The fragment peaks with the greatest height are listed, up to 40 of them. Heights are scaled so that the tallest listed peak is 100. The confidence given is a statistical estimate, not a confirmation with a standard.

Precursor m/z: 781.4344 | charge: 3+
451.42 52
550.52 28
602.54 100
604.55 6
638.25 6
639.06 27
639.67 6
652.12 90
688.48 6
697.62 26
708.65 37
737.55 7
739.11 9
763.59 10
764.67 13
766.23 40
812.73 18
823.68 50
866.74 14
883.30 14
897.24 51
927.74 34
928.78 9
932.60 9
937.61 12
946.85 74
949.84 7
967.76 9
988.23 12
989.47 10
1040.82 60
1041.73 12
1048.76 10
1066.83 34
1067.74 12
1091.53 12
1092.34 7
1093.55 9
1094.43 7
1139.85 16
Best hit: (tmtpro)-GLEFDTVHVLDDFVK(tmtpro)
ID confidence: confident
Other possibilities: -
Elemental formula: C96[13C]14H170N20[15N]4O31
Theoretical neutral mass: 2341.2815 Da
Explained intensity: 87%
Taxon: Homo sapiens
Observed mass: 2341.281 Da
Stretches of unproven order: G1-E3, F4-D5
Peaks accounted for:
y1: 451.42
y2: 550.52
y3: 697.62
y4: 812.73
y5: 927.74
y6: 1040.82
y7: 1139.85
y8(2+): 639.06
y9(2+): 688.48
y10(2+): 739.11
b3: 604.55
b5: 866.74
b6: 967.76
b7: 1066.83
b8(2+): 602.54
b9(2+): 652.12
b10(2+): 708.65
b11(2+): 766.23
b12(2+): 823.68
b13(2+): 897.24
b14(2+): 946.85
b6-H2O: 949.84
b7-H2O: 1048.76
b14-H2O(2+): 937.61
y5+i: 928.78
y6+i: 1041.73
b7+i: 1067.74

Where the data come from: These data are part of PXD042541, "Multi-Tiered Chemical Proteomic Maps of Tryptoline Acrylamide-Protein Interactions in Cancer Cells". The analysed material came from Homo sapiens. Human cancer cells treated with alkynylated stereoprobes; labelled proteins enriched and analysed by multiplexed chemoproteomic LC-MS/MS on Orbitrap Fusion/Eclipse. Digest: trypsin. These are CID spectra. Low-resolution MS/MS; allow 0.5 m/z on fragment masses.